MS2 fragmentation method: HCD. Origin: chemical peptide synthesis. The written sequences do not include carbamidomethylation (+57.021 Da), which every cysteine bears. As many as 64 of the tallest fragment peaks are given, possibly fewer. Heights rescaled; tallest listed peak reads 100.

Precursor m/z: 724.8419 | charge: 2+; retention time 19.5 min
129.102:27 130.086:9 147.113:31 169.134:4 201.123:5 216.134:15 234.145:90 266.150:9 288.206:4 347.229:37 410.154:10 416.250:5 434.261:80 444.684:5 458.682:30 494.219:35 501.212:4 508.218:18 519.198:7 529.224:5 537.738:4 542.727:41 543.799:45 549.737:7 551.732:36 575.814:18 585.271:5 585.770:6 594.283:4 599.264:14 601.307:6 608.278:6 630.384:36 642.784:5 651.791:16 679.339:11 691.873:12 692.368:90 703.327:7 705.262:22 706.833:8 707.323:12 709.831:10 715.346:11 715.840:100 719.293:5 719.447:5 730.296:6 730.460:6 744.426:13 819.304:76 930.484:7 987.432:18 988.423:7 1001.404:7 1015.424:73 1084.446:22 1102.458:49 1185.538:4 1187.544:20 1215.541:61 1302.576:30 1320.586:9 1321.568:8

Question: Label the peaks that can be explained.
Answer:
147.11 y1 +K
234.15 y2 +S
347.23 y3 +L
434.26 y4 +S
630.38 y6 +PV
744.43 y7 +N
930.48 y9 +GE
543.80 y10^2 +R
601.31 y11^2 +D
519.20 b4
705.26 b6 +GE
819.30 b7 +N
410.15 b7^2
458.68 b8^2 +P
1015.42 b9 +V
508.22 b9^2
1102.46 b10 +S
551.73 b10^2
1215.54 b11 +L
608.28 b11^2
1302.58 b12 +S
651.79 b12^2
129.10 y1-18
130.09 y1-17
216.13 y2-18
416.25 y4-18
1084.45 b10-18
542.73 b10-18^2
599.26 b11-18^2
642.78 b12-18^2
987.43 a9
1187.54 a11
715.84 prec-18^2
201.12 SL internal

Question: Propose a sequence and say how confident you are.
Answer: SCDRGENPVSLSK [very high]

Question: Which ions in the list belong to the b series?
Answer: b4, b6, b7, b8, b9, b10, b11 and b12.

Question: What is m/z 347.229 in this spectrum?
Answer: m/z: 347.229 | Ion: y3 | Description: the last 3 residues (LSK), charge 1+

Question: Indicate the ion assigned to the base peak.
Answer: The signal at m/z 715.840 corresponds to prec-18^2, namely the whole peptide after loss of water.

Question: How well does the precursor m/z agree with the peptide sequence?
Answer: theoretical_mz=724.8435; error=-2.3 ppm.